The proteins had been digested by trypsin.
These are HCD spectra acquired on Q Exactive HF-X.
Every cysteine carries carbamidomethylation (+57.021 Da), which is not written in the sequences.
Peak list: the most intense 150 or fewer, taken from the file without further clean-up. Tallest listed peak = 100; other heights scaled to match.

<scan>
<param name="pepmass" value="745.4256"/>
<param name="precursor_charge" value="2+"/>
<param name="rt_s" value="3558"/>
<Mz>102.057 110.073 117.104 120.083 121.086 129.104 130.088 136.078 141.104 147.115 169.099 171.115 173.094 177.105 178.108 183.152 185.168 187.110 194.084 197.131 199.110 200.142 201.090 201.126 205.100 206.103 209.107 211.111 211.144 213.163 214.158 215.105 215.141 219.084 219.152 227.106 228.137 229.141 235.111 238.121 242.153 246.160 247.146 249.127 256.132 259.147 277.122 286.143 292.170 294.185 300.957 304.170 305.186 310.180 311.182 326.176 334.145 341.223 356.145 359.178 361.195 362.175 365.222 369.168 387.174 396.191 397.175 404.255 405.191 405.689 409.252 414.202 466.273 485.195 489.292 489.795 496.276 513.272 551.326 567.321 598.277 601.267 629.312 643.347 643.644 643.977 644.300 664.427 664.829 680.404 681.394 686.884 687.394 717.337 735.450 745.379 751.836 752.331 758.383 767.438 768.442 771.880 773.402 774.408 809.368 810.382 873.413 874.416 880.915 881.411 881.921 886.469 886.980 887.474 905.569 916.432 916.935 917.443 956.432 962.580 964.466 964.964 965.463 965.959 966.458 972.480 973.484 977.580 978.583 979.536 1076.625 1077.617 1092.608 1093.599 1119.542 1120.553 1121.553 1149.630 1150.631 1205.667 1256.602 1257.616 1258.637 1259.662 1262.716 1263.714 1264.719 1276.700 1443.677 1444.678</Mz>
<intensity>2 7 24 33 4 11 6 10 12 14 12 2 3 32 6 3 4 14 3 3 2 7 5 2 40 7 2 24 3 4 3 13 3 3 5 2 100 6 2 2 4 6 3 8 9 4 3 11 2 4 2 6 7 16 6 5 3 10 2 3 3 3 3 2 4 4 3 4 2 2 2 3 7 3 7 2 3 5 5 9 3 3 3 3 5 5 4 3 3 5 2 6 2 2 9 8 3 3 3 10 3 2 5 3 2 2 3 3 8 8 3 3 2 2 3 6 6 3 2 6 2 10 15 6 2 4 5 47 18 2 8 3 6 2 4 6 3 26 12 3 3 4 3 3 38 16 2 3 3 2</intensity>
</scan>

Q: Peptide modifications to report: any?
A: No.

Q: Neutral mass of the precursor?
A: Neutral mass = 2 × (m/z − 1.00728) = 1488.837 Da.

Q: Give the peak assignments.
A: 147.115 is y1 | 294.185 is y2 | 365.222 is y3 | 466.273 is y4 | 567.321 is y5 | 680.404 is y6 | 767.438 is y7 | 977.580 is y9 | 489.292 is y9^2+ | 1092.608 is y10 | 1149.630 is y11 | 1262.716 is y12 | 228.137 is b2 | 341.223 is b3 | 513.272 is b5 | 129.104 is y1-H2O | 130.088 is y1-NH3 | 686.884 is y13-H2O^2+ | 211.111 is b2-NH3 | 200.142 is a2 | 171.115 is int LG | 173.094 is int TA | 197.131 is int LT-H2O | 201.126 is int LS | 214.158 is int QL-CO | 215.141 is int LT | 242.153 is int QL | 286.143 is int LGD | 326.176 is int DPL | 414.202 is int QLGD | 120.083 is imm F | 121.086 is imm F iso1 | 229.141 is b2 iso1 | 489.795 is y9^2+ iso1 | 768.442 is y7 iso1 | 978.583 is y9 iso1 | 1150.631 is y11 iso1 | 1263.714 is y12 iso1 | 1264.719 is y12 iso2

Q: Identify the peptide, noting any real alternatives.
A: VQLGDPLSLTTAFK - 99%
Further peaks fit a co-eluting peptide: GFVPASMVDAHFVDDFSVYK, 3+, precursor 744.36. Ions: 205.100 is b2 | 304.170 is b3 | 310.180 is y2 | 409.252 is y3 | 758.383 is y6 | 873.413 is y7 | 972.480 is y8